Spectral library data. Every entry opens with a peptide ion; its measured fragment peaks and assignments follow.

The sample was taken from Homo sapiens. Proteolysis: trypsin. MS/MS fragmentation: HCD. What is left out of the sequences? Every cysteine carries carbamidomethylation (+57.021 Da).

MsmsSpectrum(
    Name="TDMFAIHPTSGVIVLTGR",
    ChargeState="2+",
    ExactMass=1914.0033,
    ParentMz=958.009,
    peak_list={1349.792: (58, "y13"), 1343.687: 35, 1236.706: (345, "y12"), 1099.648: (1000, "y11"), 1097.560: 73, 1041.493: 29, 1002.599: (72, "y10"), 949.005: (40, "parent-H2O(2+)"), 908.410: 34, 849.971: (89, "y16(2+)"), 816.370: (195, "b7"), 788.373: (82, "a7"), 784.457: (30, "y15(2+)"), 710.915: (32, "y14(2+)"), 686.229: 32, 679.310: (112, "b6"), 658.426: (28, "y6"), 629.203: 25, 618.859: (137, "y12(2+)"), 609.852: (112, "y12-H2O(2+)"), 566.229: (249, "b5"), 550.329: (26, "y11(2+)"), 549.285: 43, 548.219: (48, "b5-H2O"), 538.231: (48, "a5"), 495.192: (46, "b4"), 490.229: 28, 446.274: (30, "y4"), 442.303: 43, 442.158: 26, 350.154: (45, "internal-MFA"), 348.123: (63, "b3"), 329.182: 31, 322.188: (27, "internal-AIH"), 315.166: 77, 294.145: 72, 277.119: 89, 276.135: 103, 258.145: 28, 251.151: (40, "internal-IH"), 244.093: 33, 242.150: 39, 235.119: (56, "internal-HP"), 232.141: (25, "y2"), 231.113: 28, 228.134: 45, 223.156: (28, "internal-IH-CO"), 217.082: (27, "b2"), 202.082: 99, 201.123: 31, 200.140: 28, 197.128: 39, 175.119: (71, "y1"), 169.134: 34, 166.086: 30, 159.092: 38, 147.113: 56, 136.076: 33, 130.086: 34, 129.103: 91, 120.081: (79, "imm F"), 110.072: (127, "imm H"), 104.053: (36, "imm M"), 101.071: 52}
)
P(correct): 99%

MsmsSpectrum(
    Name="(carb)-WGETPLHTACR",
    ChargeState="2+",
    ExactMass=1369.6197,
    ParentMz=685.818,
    peak_list={1141.542: (240, "y10"), 1084.522: (59, "y9"), 955.479: (184, "y8"), 911.452: 62, 854.431: (743, "y7"), 837.403: (44, "y7-NH3"), 757.378: (120, "y6"), 668.409: 391, 664.313: 60, 655.801: 108, 646.795: 51, 644.293: (277, "y5"), 642.430: 1000, 627.267: (39, "y5-NH3"), 625.403: 94, 624.419: 91, 571.275: (69, "y10(2+)"), 562.269: (34, "y10-H2O(2+)"), 507.234: (247, "y4"), 497.344: 53, 478.242: (83, "y8(2+)"), 474.197: 39, 427.718: (176, "y7(2+)"), 418.714: (58, "y7-H2O(2+)"), 416.156: (38, "b3"), 406.187: (81, "y3"), 401.287: 39, 399.130: 42, 398.240: 283, 386.182: 58, 384.260: 149, 383.192: 45, 382.209: 55, 381.213: 55, 379.193: (36, "y6(2+)"), 373.151: 95, 356.125: 43, 353.219: 38, 348.203: (39, "internal-PLH"), 335.149: (34, "y2"), 322.650: (82, "y5(2+)"), 318.124: (33, "y2-NH3"), 313.645: (50, "y5-H2O(2+)"), 288.203: 49, 287.114: (105, "b2"), 285.156: 468, 271.176: 136, 244.108: 79, 242.150: 41, 240.134: 48, 230.092: (83, "b1"), 227.176: 60, 202.098: (80, "a1"), 193.097: 34, 187.087: 198, 183.149: 63, 175.119: (387, "y1"), 173.056: 49, 172.072: 170, 170.055: 35, 159.092: (266, "imm W"), 158.092: (45, "y1-NH3"), 130.065: 81, 129.102: 42}
)
P(correct): 99%

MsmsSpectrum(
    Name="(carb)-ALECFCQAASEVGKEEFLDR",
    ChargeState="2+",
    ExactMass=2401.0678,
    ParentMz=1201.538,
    peak_list={1748.957: 290, 1738.842: 422, 1654.853: 242, 1579.787: 231, 1578.806: (297, "y14"), 1561.772: (284, "y14-NH3"), 1451.751: 437, 1450.729: (778, "y13"), 1405.108: 150, 1395.145: 178, 1379.682: (1000, "y12"), 1355.002: 159, 1308.646: (898, "y11"), 1280.459: 168, 1258.052: 159, 1221.626: (270, "y10"), 1184.634: 357, 1180.055: 327, 1145.542: 282, 1103.415: 172, 1092.582: (542, "y9"), 1055.972: 155, 1023.966: 154, 993.498: (836, "y8"), 980.401: 208, 962.320: 165, 948.374: 147, 936.488: (232, "y7"), 934.338: (165, "b7-H2O"), 909.362: 171, 899.211: 161, 853.222: 249, 850.691: 208, 808.391: (356, "y6"), 764.271: 275, 680.675: 157, 679.347: (306, "y5"), 574.267: 156, 573.267: 152, 550.300: (487, "y4"), 522.570: 233, 517.211: (151, "b4"), 500.184: 292, 495.349: 197, 486.803: 147, 472.152: 196, 436.169: (217, "internal-FCQ"), 426.198: 687, 403.230: (184, "y3"), 403.164: (243, "internal-LEC"), 401.248: 157, 370.832: 163, 357.178: (512, "b3"), 354.638: 148, 319.960: 158, 308.108: (282, "internal-CF"), 290.146: (171, "y2"), 290.081: (374, "internal-EC"), 228.135: (535, "b2"), 188.921: 171, 175.119: (615, "y1"), 147.313: 155, 138.402: 208, 133.043: (221, "imm C(cam)")}
)
P(correct): 99%